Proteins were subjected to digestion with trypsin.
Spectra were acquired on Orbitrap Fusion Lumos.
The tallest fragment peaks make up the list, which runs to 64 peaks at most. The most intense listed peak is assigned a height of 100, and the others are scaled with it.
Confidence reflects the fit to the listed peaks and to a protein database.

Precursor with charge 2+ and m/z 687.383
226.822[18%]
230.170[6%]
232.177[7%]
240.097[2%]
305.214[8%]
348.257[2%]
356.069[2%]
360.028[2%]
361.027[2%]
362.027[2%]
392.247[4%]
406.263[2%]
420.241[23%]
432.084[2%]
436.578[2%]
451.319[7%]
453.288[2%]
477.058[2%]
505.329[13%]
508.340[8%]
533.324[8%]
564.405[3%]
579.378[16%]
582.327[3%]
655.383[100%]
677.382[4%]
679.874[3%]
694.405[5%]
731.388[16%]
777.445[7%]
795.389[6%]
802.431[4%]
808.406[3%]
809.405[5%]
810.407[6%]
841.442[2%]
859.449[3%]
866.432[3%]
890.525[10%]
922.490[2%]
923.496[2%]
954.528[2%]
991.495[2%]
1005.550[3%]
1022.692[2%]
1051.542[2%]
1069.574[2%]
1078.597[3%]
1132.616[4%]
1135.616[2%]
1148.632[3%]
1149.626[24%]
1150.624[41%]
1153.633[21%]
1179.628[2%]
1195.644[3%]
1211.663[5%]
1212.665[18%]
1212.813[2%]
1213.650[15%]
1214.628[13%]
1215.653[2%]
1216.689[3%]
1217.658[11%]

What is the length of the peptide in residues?
7 residues long.

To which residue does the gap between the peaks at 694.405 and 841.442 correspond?
The gap amounts to 147.037; the matching residue is methionine (M) with oxidation at residue mass 147.035.

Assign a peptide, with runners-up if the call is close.
[+304.2071]-DIM[+15.9949]DAGK[+304.2071]
Match confidence: 99%

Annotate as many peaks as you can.
655.383 [p-CH4SO++], 420.241 [b1], 731.388 [b4-CH4SO], 579.378 [y3], 505.329 [a2], 890.525 [y6-CH4SO], 305.214 [tag ion], 533.324 [b2], 508.340 [y2], 777.445 [y5-CH4SO], 451.319 [y1], 795.389 [b4], 694.405 [y4], 802.431 [b5-CH4SO], 677.382 [y4-NH3], 392.247 [a1], 859.449 [b6-CH4SO], 866.432 [b5], 954.528 [y6], 841.442 [y5]